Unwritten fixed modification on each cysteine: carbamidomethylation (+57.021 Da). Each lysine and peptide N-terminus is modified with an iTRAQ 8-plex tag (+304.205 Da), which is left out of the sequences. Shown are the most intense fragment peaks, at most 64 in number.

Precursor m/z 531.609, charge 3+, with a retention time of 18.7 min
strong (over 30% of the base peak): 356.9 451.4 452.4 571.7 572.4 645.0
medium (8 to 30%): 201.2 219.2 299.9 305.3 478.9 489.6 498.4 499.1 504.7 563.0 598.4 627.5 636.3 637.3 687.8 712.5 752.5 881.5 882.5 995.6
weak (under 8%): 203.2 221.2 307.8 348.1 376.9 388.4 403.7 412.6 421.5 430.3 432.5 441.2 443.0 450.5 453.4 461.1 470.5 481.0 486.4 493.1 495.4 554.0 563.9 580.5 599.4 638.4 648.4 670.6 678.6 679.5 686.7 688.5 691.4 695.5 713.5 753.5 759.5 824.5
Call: FANDENM[+15.9949]K
How sure: confident, 99%
Modifications: oxidation on M7 | Molecular formula: C54[13C]14H109N17[15N]2O22S | Intensity explained: 55% | Observed mass: 1591.805 Da
Labelled peaks:
451.4	y1
571.7	b7²⁺ or y7²⁺
356.9	y3²⁺
637.3	b3
881.5	b5
598.4	y2
563.0	b7-H2O²⁺ or y7-NH3²⁺
752.5	b4
712.5	y3
498.4	b6²⁺
478.9	y5²⁺
299.9	y2²⁺
882.5	b5 iso1
489.6	b6-H2O²⁺
995.6	b6
695.5	y3-NH3
638.4	b3 iso1
753.5	b4 iso1
713.5	y3 iso1
495.4	a2
421.5	y4²⁺
824.5	y4-NH3
599.4	y2 iso1
376.9	b4²⁺

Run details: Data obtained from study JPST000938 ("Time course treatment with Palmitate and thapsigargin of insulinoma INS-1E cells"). The sample was obtained from Rattus rattus. Protein cleavage by trypsin. Run on LTQ Orbitrap Velos, fragmented with CID. Fragments were measured at unit resolution, so match them within 0.5 m/z.